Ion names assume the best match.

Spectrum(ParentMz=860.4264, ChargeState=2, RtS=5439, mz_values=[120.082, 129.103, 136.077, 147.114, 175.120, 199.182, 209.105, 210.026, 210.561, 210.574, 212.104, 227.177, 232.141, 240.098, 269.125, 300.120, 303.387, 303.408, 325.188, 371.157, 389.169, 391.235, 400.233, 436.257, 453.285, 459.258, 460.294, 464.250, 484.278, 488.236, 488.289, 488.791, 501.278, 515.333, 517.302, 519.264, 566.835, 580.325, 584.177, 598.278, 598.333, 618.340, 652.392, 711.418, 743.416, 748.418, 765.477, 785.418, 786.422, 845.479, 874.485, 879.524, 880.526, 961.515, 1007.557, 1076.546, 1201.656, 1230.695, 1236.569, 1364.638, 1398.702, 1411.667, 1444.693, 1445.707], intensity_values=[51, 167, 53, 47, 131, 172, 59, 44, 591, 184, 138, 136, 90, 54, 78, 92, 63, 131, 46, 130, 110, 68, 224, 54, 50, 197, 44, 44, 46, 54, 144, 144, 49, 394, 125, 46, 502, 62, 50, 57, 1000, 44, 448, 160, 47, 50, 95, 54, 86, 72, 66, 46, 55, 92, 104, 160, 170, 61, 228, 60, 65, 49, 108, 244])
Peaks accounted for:
* 175.120 = y_1+
* 400.233 = y_3+
* 501.278 = y_4+
* 598.333 = y_5+
* 711.418 = y_6+
* 874.485 = y_7+
* 961.515 = y_8+
* 1076.546 = y_9+
* 1236.569 = y_10+
* 1364.638 = y_11+
* 227.177 = b_2+
* 484.278 = b_4+
* 580.325 = y_5-H2O+
* 199.182 = a_2+
* 136.077 = immonium Y
Call: LLEQC[Carbamidomethyl]DSYIPTPQR
Conf.: 99%
Alternative assignments: none
Monoisotopic mass: 1718.8298 Da | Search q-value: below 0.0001 | Protein: Elongation factor Tu, mitochondrial (mEFTu2, Q7K3V6) | Location: 238-251 | Residues the ladder does not order: P12-Q13

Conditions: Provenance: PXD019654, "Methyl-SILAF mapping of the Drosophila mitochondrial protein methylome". Biological source: Drosophila melanogaster. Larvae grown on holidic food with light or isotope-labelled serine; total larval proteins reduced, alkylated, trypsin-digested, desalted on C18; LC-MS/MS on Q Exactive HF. Proteolysis: trypsin. How were the ions fragmented? By HCD.